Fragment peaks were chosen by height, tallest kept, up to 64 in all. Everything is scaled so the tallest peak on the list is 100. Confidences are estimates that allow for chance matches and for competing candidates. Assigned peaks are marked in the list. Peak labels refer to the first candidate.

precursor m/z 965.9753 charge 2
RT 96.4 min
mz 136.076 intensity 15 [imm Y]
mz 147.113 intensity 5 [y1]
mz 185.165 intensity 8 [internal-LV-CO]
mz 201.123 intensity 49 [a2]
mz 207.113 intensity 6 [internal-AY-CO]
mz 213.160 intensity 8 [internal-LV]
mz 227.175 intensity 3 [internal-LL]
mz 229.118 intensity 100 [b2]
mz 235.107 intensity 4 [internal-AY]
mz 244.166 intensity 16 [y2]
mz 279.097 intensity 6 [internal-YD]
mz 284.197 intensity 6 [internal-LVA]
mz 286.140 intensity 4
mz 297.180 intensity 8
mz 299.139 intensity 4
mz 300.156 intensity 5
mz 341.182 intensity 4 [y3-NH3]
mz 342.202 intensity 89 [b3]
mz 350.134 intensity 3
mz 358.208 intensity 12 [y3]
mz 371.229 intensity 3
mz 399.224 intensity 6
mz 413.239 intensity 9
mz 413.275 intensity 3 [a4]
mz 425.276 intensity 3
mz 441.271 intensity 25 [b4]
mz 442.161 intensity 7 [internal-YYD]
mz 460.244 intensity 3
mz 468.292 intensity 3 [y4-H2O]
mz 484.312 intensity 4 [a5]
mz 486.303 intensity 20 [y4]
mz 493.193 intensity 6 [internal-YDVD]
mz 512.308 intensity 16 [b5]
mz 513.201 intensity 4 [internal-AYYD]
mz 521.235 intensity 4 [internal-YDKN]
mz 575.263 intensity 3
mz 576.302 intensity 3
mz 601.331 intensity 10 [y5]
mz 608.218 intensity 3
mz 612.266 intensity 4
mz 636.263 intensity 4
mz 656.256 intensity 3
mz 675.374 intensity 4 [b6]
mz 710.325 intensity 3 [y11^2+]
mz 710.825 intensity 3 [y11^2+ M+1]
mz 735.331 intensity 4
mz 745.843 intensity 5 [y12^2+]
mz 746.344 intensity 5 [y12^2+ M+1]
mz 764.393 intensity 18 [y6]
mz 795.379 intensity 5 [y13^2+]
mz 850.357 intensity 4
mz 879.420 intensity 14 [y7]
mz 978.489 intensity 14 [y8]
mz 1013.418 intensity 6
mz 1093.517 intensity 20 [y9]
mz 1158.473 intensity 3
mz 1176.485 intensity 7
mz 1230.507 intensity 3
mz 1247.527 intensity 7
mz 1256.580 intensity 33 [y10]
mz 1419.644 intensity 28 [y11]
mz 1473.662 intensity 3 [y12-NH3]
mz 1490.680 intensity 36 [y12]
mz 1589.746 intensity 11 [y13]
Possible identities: {"DLLVAYYDVDYDKNPK": 0.99}
Modified residues: none; Chemical formula: C89H131N19O29; Monoisotopic mass: 1929.9360 Da; Mass error: +0.0 ppm; Bond coverage: 14 of 15; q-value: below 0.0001; Neutral mass: 1929.936 Da; Order not shown by the fragments: D1-L2

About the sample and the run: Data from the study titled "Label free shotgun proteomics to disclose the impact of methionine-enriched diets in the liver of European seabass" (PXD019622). Species: Dicentrarchus labrax. Recorded for this sample: material: liver; time: 85 days of feeding. Proteolysis was carried out with trypsin. Recorded on Q Exactive.